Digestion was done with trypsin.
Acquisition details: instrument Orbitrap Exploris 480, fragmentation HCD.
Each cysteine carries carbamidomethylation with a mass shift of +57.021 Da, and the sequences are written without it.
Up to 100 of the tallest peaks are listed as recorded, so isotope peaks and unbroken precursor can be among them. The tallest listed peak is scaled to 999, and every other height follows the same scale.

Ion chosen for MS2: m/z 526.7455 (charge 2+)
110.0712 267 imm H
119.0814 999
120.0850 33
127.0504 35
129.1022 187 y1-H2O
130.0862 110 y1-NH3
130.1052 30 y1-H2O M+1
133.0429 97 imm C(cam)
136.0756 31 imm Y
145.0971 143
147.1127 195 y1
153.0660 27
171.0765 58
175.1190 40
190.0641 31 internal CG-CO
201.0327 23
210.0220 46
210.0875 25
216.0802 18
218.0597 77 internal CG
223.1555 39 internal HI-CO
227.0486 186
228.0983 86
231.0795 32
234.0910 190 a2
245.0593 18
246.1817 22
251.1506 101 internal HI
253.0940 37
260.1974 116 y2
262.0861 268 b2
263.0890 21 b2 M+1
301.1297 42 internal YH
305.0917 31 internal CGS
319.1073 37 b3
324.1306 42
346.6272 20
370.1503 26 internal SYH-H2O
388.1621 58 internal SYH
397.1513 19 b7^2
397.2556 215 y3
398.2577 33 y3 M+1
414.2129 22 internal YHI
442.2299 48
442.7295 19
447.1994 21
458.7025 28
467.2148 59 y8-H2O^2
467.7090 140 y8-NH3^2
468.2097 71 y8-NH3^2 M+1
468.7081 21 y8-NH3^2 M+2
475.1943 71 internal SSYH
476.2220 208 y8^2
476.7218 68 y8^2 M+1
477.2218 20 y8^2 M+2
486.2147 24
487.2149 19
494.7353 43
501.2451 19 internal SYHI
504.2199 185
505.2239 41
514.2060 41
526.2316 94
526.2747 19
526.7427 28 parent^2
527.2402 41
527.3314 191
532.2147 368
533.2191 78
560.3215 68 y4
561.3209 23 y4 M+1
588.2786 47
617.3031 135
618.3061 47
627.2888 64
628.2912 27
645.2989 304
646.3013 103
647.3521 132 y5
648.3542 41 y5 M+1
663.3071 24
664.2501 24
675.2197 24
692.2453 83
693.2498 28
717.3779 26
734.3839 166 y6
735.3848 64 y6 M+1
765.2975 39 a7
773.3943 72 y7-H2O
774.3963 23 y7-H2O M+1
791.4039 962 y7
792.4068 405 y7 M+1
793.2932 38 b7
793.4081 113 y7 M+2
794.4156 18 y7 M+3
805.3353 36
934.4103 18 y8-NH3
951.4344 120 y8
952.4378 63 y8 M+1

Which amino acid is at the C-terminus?
It is lysine (K).

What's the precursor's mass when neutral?
The m/z less the proton mass (1.00728), all multiplied by 2, is 1051.476 Da.

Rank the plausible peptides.
1. TCGSSYHIK | 99%

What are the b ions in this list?
b2, b3 and b7.

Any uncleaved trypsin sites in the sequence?
No site was missed.